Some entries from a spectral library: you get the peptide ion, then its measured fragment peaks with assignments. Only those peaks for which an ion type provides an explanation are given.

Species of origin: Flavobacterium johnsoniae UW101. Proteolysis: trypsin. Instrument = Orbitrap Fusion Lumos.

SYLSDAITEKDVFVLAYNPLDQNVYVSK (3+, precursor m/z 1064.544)
[
183.1491 0.149 int(PL-CO)
185.1283 0.076 int(AI)
207.1127 0.095 int(AY-CO)
211.1438 0.090 int(PL)
213.1600 0.067 int(VL)
216.1342 0.098 y2-H2O
219.1494 0.088 int(VF-CO)
223.1077 0.441 a2
234.1447 0.485 y2
235.1076 0.054 int(AY)
235.1441 0.056 int(VY-CO)
247.1440 0.102 int(VF)
251.1027 0.372 b2
263.1386 0.076 int(VY)
274.1034 0.083 int(SDA)
278.1138 0.138 int(YN)
326.1714 0.196 int(PLD)
333.2136 0.238 y3
343.1979 0.135 int(KDV)
346.1767 0.060 b3-H2O
358.1369 0.057 int(DQN)
364.1873 0.133 b3
377.1814 0.084 int(NVY)
387.1878 0.095 int(LSDA)
451.2188 0.080 b4
454.2302 0.183 int(PLDQ)
457.2050 0.132 int(DQNV)
461.2398 0.054 int(DVFV)
474.2207 0.073 int(TEKD)
490.2676 0.066 int(KDVF)
496.2771 0.466 y4
548.2360 0.082 b5-H2O
566.2457 0.055 b5
568.2736 0.306 int(PLDQN)
573.2911 0.080 y10-NH3++
581.8093 0.182 y10++
595.3458 0.156 y5
612.2945 0.098 b11++
619.2734 0.198 b6-H2O
637.2844 0.187 b6
667.3417 0.278 int(PLDQNV)
709.3883 0.161 y6
732.3591 0.068 b7-H2O
750.3678 0.121 b7
837.4462 0.227 y7
952.4738 0.356 y8
962.4511 0.104 b9-H2O
980.4608 0.067 b9
1108.5458 0.054 b10
1144.6044 0.054 y10-H2O
1145.5900 0.096 y10-NH3
1162.6101 1.000 y10
1223.5795 0.444 b11
1259.6320 0.086 y11-NH3
1276.6526 0.347 y11
1304.6298 0.058 b12-H2O
1322.6469 0.548 b12
1439.7174 0.198 y12
1451.7019 0.069 b13-H2O
1469.7161 0.388 b13
1510.7589 0.129 y13
1568.7834 0.149 b14
1623.8280 0.055 y14
]
Probability correct: 99%

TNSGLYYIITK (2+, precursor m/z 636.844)
[
129.1018 0.278 y1-H2O
130.0859 0.123 y1-NH3
136.0751 0.252 Y immonium
147.1123 0.285 y1
187.1437 0.492 int(IT-CO)
188.1028 0.122 a2
199.0710 0.164 b2-NH3
215.1385 0.285 int(IT)
216.0974 0.881 b2
230.1483 0.140 y2-H2O
248.1601 0.619 y2
327.1336 0.167 int(YY)
342.1412 0.127 b4-H2O
343.1244 0.305 b4-NH3
361.2442 0.419 y3
440.2171 0.214 int(LYY)
474.3290 0.199 y4
800.4536 1.000 y6
970.5545 0.265 y8
1057.5911 0.857 y9
]
Probability correct: 99%

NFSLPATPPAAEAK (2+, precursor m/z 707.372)
[
129.1022 0.026 y1-H2O
141.1020 0.024 int(PA-CO)
147.1124 0.032 y1
169.0969 0.040 int(PA)
234.1237 0.296 a2
245.0919 0.052 b2-NH3
252.1345 0.017 int(PAT-H2O)
262.1186 0.405 b2
266.1502 0.019 int(PPA)
270.1449 0.038 int(PAT)
331.1402 0.762 b3-H2O
332.1244 0.020 b3-NH3
337.1875 0.028 int(PPAA)
349.1509 0.151 b3
444.2240 0.078 b4-H2O
466.2298 0.062 int(PPAAE)
476.7581 0.056 y10++
535.2861 0.023 int(PATPPA)
537.2668 0.049 int(PPAAEA)
586.3201 0.065 y6
665.3608 0.051 y7-H2O
683.3721 0.693 y7
766.4063 0.031 y8-H2O
784.4202 0.151 y8
855.4548 0.059 y9
934.4972 0.072 y10-H2O
952.5091 1.000 y10
1065.5933 0.033 y11
1152.6233 0.085 y12
]
Probability correct: 99%